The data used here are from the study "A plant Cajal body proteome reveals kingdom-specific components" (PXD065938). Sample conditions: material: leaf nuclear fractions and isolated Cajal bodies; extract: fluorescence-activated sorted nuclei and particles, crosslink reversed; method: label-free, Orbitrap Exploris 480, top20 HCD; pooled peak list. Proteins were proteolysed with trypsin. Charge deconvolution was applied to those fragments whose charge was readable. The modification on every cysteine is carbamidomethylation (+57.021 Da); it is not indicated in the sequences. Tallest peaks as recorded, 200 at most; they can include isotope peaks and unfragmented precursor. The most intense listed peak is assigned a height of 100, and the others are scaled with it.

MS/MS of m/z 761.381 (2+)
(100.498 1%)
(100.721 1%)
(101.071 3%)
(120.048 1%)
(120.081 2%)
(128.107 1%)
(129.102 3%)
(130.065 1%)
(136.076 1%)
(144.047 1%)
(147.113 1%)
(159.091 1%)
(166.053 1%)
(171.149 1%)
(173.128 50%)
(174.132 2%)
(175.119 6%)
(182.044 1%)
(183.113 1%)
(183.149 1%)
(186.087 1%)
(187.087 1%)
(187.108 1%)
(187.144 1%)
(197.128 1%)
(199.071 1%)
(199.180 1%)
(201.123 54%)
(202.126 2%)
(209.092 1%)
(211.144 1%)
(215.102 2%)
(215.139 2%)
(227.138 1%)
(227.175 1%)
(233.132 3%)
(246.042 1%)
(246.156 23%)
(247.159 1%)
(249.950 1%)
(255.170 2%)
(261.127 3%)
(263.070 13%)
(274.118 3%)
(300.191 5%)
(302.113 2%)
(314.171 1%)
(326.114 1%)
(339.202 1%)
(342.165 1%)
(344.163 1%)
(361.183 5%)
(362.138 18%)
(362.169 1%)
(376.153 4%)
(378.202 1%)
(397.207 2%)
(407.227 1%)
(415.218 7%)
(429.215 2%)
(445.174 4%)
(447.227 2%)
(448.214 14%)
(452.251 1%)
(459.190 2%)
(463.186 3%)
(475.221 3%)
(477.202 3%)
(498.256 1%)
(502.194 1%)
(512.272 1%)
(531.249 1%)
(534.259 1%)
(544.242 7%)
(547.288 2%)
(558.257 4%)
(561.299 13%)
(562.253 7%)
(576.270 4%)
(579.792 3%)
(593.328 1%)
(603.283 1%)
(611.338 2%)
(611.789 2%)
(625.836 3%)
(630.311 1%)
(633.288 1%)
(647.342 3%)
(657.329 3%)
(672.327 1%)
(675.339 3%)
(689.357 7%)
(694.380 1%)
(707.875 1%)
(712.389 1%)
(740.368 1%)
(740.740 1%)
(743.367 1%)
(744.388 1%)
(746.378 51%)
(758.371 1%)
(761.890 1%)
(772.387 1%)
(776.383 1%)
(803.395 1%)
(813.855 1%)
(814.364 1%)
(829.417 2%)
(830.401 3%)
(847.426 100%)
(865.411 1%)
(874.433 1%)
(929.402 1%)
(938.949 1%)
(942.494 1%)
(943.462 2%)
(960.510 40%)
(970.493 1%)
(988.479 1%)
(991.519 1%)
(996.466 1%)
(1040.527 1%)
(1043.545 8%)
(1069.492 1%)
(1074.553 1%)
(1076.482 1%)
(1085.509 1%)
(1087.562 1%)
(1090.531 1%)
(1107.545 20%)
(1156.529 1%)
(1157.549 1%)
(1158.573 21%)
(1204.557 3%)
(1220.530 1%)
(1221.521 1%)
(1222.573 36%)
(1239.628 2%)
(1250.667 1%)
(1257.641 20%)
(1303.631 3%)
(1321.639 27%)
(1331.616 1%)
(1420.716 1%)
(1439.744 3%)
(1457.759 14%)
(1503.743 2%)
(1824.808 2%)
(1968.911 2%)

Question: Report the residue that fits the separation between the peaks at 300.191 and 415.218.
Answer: A gap of 115.027 fits aspartate (D), residue mass 115.027.

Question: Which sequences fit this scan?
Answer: TVVDM(+15.99)ITGQLSDAR (prob. 99%)

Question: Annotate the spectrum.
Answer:
y_1 +R	175.119
y_2 +A	246.156
y_3 +D	361.183
y_4 +S	448.214
y_5 +L	561.299
y_6 +Q	689.357
y_7 +G	746.378
y_8 +T	847.426
y_9 +I	960.510
y_10 +M(+15.99)	1107.545
y_11 +D	1222.573
y_11^2	611.789
y_12 +V	1321.639
y_13 +V	1420.716
b_2 +TV	201.123
b_3 +V	300.191
b_4 +D	415.218
b_5 +M(+15.99)	562.253
b_6 +I	675.339
b_7 +T	776.383
b_10 +GQL	1074.553
y_6-NH3	672.327
y_8-H2O	829.417
y_8-NH3	830.401
y_9-H2O	942.494
y_10-CH4SO	1043.545
y_11-CH4SO	1158.573
y_11-H2O	1204.557
y_11-CH4SO^2	579.792
y_12-CH4SO	1257.641
y_12-H2O	1303.631
b_2-H2O	183.113
b_4-H2O	397.207
b_5-CH4SO	498.256
b_5-H2O	544.242
b_6-CH4SO	611.338
b_6-H2O	657.329
b_7-CH4SO	712.389
b_7-H2O	758.371
b_9-H2O	943.462
a_2	173.128
a_5	534.259
a_6	647.342
internal-GQ	186.087
internal-VD-CO	187.108
internal-IT-CO	187.144
internal-IT-H2O	197.128
internal-VD	215.102
internal-IT	215.139
internal-M(+15.99)I-CO	233.132
internal-M(+15.99)I	261.127
internal-DM(+15.99)	263.070
internal-VVD	314.171
internal-VDM(+15.99)	362.138
internal-DM(+15.99)I	376.153
internal-VDM(+15.99)I	475.221
internal-DM(+15.99)IT	477.202
imm. Q	101.071
a_2 M+1	174.132
b_2 M+1	202.126
y_2 M+1	247.159

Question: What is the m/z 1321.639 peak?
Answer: mz=1321.639; ion=y_12; description=the last 12 residues (VDMITGQLSDAR), charge 1+

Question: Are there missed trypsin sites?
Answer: The peptide contains none.

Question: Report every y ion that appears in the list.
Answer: y1, y2, y3, y4, y5, y6, y7, y8, y9, y10, y11, y12 and y13.